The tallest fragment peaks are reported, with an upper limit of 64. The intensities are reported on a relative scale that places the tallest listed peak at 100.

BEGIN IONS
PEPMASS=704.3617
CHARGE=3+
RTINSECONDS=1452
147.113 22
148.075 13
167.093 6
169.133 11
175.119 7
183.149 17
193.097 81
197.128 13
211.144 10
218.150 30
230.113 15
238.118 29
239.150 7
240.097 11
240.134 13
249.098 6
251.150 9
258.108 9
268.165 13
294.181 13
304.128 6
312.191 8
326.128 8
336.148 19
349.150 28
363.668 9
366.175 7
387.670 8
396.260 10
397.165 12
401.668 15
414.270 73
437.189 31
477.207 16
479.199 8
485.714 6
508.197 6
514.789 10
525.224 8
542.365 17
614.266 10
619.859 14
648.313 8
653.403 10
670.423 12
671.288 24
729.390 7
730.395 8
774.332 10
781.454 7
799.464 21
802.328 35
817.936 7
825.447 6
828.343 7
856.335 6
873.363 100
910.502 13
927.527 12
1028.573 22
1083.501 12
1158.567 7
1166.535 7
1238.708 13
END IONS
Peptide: [Carbamidomethyl]-YQQHGMAPLTQEQKPVAK [75%]; or none of these [25%]
Measured neutral mass: 2110.063 Da
Interpreted peaks: 147.11 [y1], 218.15 [y2], 414.27 [y4], 542.37 [y5], 670.42 [y6], 799.46 [y7], 927.53 [y8], 1028.57 [y9], 514.79 [y9++], 1238.71 [y11], 619.86 [y11++], 817.94 [y15++], 349.15 [b2], 477.21 [b3], 614.27 [b4], 671.29 [b5], 336.15 [b5++], 802.33 [b6], 401.67 [b6++], 873.36 [b7], 437.19 [b7++], 485.71 [b8++], 1083.50 [b9], 396.26 [y4-H2O], 653.40 [y6-NH3], 781.45 [y7-H2O], 910.50 [y8-NH3], 856.34 [b7-NH3], 1166.54 [b10-H2O], 193.10 [a1], 774.33 [a6], 169.13 [internal-PV-CO], 183.15 [internal-PL-CO], 197.13 [internal-PV], 211.14 [internal-PL], 230.11 [internal-TQ], 240.10 [internal-QE-H2O], 258.11 [internal-QE], 268.17 [internal-PVA], 294.18 [internal-PLT-H2O], 312.19 [internal-PLT], 326.13 [internal-HGM], 397.17 [internal-HGMA]

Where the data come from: Taxon: Escherichia coli. Digest: trypsin. Spectra were recorded on Q Exactive using HCD fragmentation.